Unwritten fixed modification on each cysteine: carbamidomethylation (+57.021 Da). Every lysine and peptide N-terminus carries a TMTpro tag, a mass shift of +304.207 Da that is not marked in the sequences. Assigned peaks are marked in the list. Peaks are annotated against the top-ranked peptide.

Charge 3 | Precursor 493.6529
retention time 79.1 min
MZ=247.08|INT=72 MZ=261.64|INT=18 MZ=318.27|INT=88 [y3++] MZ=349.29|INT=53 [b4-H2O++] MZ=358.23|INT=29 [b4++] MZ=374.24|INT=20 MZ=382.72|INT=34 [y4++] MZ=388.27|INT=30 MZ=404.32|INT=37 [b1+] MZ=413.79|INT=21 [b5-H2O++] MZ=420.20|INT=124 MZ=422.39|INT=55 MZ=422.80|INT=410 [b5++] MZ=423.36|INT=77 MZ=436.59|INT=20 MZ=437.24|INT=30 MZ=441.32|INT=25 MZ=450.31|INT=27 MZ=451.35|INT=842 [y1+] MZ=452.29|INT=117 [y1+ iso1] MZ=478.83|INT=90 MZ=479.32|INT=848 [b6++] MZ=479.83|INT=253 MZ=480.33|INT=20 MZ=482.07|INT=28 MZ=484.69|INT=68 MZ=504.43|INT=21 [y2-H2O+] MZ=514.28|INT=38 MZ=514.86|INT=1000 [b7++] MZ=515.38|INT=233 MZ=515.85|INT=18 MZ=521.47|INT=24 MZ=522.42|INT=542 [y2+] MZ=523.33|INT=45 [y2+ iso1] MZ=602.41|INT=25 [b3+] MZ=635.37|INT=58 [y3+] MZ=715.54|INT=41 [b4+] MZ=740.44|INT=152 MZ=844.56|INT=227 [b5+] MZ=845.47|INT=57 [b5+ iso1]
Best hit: VPTLELAK, 99%
PTMs: only the fixed ones | Error: +0.2 ppm | Backbone bonds with an ion: 6 of 7 | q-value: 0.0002 | Protein match: Putative acyl-peptide hydrolase (KY5_6825, A0A291QK62) | Protein positions: 655-662 | Observed mass: 1477.937 Da

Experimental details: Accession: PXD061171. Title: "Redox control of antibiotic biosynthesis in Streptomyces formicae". The specimen is from Streptomyces formicae. The sample: material: whole-cell biomass; medium: SFM agar; time: 5 days growth. The protein sample was treated with trypsin for digestion. MS2 spectra: CID, acquired on Orbitrap Eclipse. MS2 resolution: low (0.5 m/z tolerance).